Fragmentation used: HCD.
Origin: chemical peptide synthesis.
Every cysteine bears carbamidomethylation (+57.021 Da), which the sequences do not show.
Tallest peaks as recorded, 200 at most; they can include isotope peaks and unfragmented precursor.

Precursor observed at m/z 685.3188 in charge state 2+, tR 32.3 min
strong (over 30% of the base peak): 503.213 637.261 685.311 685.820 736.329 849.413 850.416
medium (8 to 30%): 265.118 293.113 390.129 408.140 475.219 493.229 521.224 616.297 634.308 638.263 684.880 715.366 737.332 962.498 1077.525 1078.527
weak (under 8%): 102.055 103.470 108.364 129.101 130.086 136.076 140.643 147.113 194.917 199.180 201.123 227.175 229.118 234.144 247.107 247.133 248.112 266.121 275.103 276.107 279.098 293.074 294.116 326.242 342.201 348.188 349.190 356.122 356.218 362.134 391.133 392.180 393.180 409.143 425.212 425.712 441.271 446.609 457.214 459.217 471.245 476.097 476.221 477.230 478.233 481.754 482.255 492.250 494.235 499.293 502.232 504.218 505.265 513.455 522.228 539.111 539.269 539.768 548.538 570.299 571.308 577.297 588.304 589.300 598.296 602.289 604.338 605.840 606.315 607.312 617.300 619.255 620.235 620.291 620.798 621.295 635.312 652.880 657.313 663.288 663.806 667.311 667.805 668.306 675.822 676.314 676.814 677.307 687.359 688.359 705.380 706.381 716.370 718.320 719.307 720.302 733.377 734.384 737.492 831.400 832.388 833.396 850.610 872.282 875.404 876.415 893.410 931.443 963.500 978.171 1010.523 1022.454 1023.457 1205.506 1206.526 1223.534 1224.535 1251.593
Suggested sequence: EYDIIVCENSK
Assignment confidence: secure, 99%
Next best: n/a
Modified residues: only the fixed ones
Molecular formula: C58H92N14O22S
Monoisotopic mass: 1368.6231 Da
Error: -0.1 ppm
Bond coverage: 9 of 10
Neutral mass: 1368.623 Da
Interpreted peaks: 147.11 y1; 234.14 y2; 348.19 y3; 477.23 y4; 637.26 y5; 736.33 y6; 849.41 y7; 425.21 y7++; 962.50 y8; 481.75 y8++; 1077.53 y9; 539.27 y9++; 293.11 b2; 408.14 b3; 521.22 b4; 634.31 b5; 733.38 b6; 893.41 b7; 1022.45 b8; 1223.53 b10; 129.10 y1-H2O; 130.09 y1-NH3; 459.22 y4-H2O; 619.26 y5-H2O; 620.24 y5-NH3; 718.32 y6-H2O; 719.31 y6-NH3; 831.40 y7-H2O; 832.39 y7-NH3; 275.10 b2-H2O; 390.13 b3-H2O; 503.21 b4-H2O; 616.30 b5-H2O; 715.37 b6-H2O; 875.40 b7-H2O; 1205.51 b10-H2O; 102.06 a1; 265.12 a2; 493.23 a4; 606.32 a5; 705.38 a6; 676.31 p-H2O++; 199.18 internal II-CO; 201.12 internal DI-CO; 227.18 internal II; 229.12 internal DI; 279.10 internal YD; 326.24 internal IIV; 342.20 internal DII; 392.18 internal YDI; 441.27 internal DIIV; 502.23 internal IVCE; 505.27 internal YDII; 136.08 imm Y; 266.12 a2 iso1; 276.11 b2-H2O iso1; 294.12 b2 iso1; 349.19 y3 iso1; 391.13 b3-H2O iso1; 393.18 internal YDI iso1; 409.14 b3 iso1; 425.71 y7++ iso1; 478.23 y4 iso1; 482.26 y8++ iso1; 494.24 a4 iso1; 504.22 b4-H2O iso1; 522.23 b4 iso1; 539.77 y9++ iso1; 607.31 a5 iso1; 617.30 b5-H2O iso1; 635.31 b5 iso1; 638.26 y5 iso1; 676.81 p-H2O++ iso1; 706.38 a6 iso1; 716.37 b6-H2O iso1; 734.38 b6 iso1; 737.33 y6 iso1; 833.40 y7-NH3 iso1; 850.42 y7 iso1; 876.42 b7-H2O iso1; 963.50 y8 iso1; 1023.46 b8 iso1; 1078.53 y9 iso1; 1224.54 b10 iso1